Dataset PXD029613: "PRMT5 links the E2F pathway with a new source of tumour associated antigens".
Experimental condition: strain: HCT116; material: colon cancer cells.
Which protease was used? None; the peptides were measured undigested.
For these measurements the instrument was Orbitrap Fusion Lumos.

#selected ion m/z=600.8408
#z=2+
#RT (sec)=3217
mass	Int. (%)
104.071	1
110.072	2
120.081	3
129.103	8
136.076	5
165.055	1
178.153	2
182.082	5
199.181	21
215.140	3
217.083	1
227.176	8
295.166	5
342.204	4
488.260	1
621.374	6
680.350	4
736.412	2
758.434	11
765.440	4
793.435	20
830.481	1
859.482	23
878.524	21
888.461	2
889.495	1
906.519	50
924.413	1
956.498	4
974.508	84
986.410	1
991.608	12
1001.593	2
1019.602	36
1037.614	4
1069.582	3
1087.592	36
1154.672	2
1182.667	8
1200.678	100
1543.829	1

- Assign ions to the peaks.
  [(182.082, "y1"), (295.166, "y2"), (621.374, "y5"), (758.434, "y6"), (859.482, "y7"), (974.508, "y8"), (1087.592, "y9"), (227.176, "b2"), (342.204, "b3"), (736.412, "b6"), (793.435, "b7"), (906.519, "b8"), (1019.602, "b9"), (956.498, "y8-H2O"), (1069.582, "y9-H2O"), (889.495, "b8-NH3"), (1001.593, "b9-H2O"), (199.181, "a2"), (765.440, "a7"), (878.524, "a8"), (991.608, "a9"), (1200.678, "p"), (217.083, "internal DT"), (110.072, "immonium H"), (136.076, "immonium Y")]

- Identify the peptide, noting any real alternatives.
  LLDTHRGLLY [secure]

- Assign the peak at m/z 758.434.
  m/z 758.434, ion y6, the last 6 residues (HRGLLY), charge 1+.

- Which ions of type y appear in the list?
  y1, y2, y5, y6, y7, y8 and y9.

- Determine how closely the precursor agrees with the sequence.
  The mass error is +0.7 ppm, as the calculated m/z is 600.8404.